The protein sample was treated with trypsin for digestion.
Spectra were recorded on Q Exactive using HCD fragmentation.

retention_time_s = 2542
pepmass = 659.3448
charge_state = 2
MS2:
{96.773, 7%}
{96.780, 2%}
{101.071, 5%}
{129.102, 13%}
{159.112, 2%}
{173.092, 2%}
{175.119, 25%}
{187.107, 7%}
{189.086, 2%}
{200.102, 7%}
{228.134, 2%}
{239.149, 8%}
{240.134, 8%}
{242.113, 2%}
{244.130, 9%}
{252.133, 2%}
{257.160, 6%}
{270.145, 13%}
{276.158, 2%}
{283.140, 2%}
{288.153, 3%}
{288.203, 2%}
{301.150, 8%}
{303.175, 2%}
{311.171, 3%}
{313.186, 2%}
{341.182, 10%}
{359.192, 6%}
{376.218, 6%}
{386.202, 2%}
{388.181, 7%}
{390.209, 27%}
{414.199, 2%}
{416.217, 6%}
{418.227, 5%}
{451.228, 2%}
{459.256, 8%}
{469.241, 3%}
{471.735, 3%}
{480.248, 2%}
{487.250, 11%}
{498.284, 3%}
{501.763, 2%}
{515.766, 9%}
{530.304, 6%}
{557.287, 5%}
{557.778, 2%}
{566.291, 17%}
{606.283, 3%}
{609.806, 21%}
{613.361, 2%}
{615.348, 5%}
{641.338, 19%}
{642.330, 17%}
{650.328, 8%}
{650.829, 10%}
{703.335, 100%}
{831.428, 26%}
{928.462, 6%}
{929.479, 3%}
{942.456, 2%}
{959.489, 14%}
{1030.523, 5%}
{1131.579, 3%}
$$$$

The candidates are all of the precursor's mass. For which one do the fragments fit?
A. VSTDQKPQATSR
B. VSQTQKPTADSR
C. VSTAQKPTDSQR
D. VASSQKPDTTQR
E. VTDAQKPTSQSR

VSTAQKPTDSQR, choice C.

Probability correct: 0.90
Fragment ions: 101.07 [imm Q] | 159.11 [a2] | 173.09 [int(TA)] | 175.12 [y1] | 187.11 [b2] | 189.09 [int(ST)] | 200.10 [int(AQ)] | 257.16 [int(QK)] | 270.15 [b3-18] | 283.14 [int(TAQ-18)] | 288.15 [b3] | 301.15 [int(TAQ)] | 303.18 [y2] | 341.18 [b4-18] | 359.19 [b4] | 388.18 [int(STAQ)] | 390.21 [y3] | 416.22 [y7^2+] | 459.26 [a5] | 469.24 [b5-18] | 471.74 [y8-17^2+] | 480.25 [y8^2+] | 487.25 [b5] | 515.77 [y9^2+] | 557.29 [y10-18^2+] | 557.78 [y10-17^2+] | 566.29 [y10^2+] | 606.28 [y5] | 609.81 [y11^2+] | 615.35 [b6] | 650.33 [prec-18^2+] | 650.83 [prec-17^2+] | 703.34 [y6] | 831.43 [y7] | 928.46 [b9] | 942.46 [y8-17] | 959.49 [y8] | 1030.52 [y9] | 1131.58 [y10]